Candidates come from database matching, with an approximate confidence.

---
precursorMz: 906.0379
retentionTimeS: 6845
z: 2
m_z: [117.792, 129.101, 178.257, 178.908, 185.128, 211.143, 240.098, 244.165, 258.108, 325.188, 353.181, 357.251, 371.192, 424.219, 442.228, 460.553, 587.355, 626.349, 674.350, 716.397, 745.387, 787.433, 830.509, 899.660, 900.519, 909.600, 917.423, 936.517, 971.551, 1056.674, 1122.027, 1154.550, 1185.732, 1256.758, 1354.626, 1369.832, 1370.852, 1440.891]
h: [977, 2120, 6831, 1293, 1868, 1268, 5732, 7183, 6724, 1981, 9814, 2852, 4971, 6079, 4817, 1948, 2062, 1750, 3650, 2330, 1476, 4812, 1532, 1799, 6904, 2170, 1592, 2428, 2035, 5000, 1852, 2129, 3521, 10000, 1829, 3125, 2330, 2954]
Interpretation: EQLAIAEFAAALLIIPK
Match confidence: 0.99
Elemental formula: C86H143N19O23
Precursor error: +0.5 ppm
Cleavages seen: 9 of 16
Neutral mass: 1810.061 Da
Residues the ladder does not order: E1-Q2, A9-I14, P16-K17
Explained peaks:
1256.758,y12
353.181,b3-18
244.165,y2
258.108,b2
424.219,b4-18
240.098,b2-18
1056.674,y10
371.192,b3
442.228,b4
1185.732,y11
1369.832,y13
1440.891,y14
357.251,y3
909.600,y9
129.101,y1-18
185.128,internal LA
626.349,b6
211.143,internal IP

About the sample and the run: Experimental condition: organism: Saccharomyces cerevisiae. Enzymatic digestion was performed using trypsin. Fragmentation was done with HCD.